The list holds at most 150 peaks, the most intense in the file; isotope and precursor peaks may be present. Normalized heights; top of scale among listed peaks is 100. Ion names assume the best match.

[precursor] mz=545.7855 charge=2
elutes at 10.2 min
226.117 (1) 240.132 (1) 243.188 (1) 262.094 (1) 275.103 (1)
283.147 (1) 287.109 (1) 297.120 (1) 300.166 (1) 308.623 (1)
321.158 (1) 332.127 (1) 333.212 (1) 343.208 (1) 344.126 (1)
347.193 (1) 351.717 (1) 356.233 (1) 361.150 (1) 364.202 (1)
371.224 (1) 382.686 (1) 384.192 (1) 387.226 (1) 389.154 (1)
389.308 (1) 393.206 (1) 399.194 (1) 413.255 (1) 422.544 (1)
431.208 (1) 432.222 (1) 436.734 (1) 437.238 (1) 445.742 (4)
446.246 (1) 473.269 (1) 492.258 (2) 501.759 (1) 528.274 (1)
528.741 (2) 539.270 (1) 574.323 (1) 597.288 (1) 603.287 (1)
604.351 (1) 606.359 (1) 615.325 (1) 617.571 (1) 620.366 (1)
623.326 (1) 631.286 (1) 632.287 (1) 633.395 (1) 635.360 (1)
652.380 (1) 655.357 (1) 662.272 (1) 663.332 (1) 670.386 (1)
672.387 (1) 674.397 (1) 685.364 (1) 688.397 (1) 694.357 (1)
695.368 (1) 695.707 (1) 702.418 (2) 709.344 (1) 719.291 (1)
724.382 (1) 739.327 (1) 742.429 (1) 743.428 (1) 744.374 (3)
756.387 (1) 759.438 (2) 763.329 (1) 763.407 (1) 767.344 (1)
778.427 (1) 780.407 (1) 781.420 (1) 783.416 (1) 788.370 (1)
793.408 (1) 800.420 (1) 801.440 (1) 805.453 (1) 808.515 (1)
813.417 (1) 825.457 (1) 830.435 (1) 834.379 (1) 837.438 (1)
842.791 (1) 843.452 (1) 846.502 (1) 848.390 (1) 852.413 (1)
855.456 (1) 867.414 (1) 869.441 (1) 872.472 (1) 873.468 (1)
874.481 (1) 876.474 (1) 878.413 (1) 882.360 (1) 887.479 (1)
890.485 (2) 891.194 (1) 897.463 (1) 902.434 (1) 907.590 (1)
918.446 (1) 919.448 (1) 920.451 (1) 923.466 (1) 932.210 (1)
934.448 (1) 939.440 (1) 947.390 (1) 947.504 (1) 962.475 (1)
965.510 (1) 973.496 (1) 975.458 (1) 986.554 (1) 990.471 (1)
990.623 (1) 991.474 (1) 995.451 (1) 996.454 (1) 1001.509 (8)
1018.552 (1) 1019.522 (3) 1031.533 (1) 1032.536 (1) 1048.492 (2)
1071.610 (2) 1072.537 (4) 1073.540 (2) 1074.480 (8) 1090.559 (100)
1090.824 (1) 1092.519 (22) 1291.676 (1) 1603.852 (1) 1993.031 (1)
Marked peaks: 332.127 b3, 347.193 y3, 351.717 y6^2, 361.150 a4, 389.154 b4, 436.734 b8^2, 445.742 y8^2, 446.246 y8^2 M+1, 492.258 b9-18^2, 501.759 y9-17^2, 574.323 y5, 603.287 a6, 631.286 b6, 632.287 b6 M+1, 702.418 y6, 744.374 b7, 759.438 y7, 872.472 b8, 873.468 b8 M+1, 890.485 y8, 1001.509 b9, 1019.522 y9, 1090.559 parent
Proposed sequence: AEMGKNLKEA, probability 99%
PTMs: none
Precursor mass error: +7.0 ppm
Matched intensity: 63%
Backbone bonds with an ion: 9 of 9
Neutral mass: 1089.556 Da

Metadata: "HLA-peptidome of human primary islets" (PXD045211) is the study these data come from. Material from Homo sapiens was analysed. Conditions of this sample: material: pancreatic islets; clinical group: non-diabetic donor; treatment: none (untreated); extract: HLA class I-bound peptides (W6/32 immunoprecipitation). Protease treatment was omitted before the peptides were measured. The peptides were measured on timsTOF SCP.